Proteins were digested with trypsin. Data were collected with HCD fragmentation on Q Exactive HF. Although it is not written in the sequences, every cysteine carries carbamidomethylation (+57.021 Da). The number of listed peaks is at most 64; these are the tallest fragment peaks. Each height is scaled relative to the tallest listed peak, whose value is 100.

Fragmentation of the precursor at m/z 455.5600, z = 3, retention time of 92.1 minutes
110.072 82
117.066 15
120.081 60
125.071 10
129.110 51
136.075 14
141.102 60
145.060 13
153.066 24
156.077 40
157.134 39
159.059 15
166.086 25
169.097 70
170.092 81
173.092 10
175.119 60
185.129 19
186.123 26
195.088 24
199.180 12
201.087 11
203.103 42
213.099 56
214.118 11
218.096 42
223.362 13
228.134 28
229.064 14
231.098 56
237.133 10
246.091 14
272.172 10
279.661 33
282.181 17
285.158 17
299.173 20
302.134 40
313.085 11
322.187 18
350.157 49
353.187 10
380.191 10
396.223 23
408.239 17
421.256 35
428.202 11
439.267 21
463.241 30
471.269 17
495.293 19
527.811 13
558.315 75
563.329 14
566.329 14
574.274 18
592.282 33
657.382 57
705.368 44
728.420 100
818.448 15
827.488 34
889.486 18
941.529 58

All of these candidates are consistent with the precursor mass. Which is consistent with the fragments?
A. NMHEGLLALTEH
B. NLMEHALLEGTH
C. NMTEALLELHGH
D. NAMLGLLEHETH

C.

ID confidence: very strong
Fragment matches: 156.077 (y1 +H); 213.099 (y2 +G); 350.157 (y3 +H); 463.241 (y4 +L); 592.282 (y5 +E); 705.368 (y6 +L); 353.187 (y6^2); 818.448 (y7 +L); 889.486 (y8 +A); 246.091 (b2 +NM); 195.088 (y2-H2O); 574.274 (y5-H2O); 229.064 (b2-NH3); 218.096 (a2); 302.134 (int. TEA); 380.191 (int. ELH); 110.072 (immonium H)